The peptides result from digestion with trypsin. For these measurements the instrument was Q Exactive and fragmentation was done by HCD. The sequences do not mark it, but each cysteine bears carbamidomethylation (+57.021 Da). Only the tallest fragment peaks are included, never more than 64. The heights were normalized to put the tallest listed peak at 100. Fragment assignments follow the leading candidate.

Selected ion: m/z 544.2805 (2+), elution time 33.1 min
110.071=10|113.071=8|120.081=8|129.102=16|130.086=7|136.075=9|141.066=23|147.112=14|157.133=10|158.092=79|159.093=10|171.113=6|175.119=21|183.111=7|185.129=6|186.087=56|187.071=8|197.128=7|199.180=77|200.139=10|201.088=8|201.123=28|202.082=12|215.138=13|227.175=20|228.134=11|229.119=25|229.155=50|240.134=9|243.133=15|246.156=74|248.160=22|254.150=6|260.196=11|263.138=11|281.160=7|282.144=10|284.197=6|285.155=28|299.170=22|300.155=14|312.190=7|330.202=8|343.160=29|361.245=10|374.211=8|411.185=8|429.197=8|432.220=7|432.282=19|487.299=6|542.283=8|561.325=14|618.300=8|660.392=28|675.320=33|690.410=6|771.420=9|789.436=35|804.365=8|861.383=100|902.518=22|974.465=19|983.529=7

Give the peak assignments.
y8 at 861.383, y1-NH3 at 158.092, a2 at 199.180, y2 at 246.156, y6 at 675.320, y1 at 175.119, b2 at 227.175, y9 at 974.465, internal LGE at 300.155, imm(W) at 159.093, internal LGE-H2O at 282.144, y5 at 618.300, y7 at 804.365, y4 at 432.220, b3 at 284.197

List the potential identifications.
ILGEGWADAR
Confidence: 99%

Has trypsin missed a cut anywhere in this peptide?
No, none.

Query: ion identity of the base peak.
The ion at m/z 861.383 is y8, corresponding to the last 8 residues (GEGWADAR), charge 1+.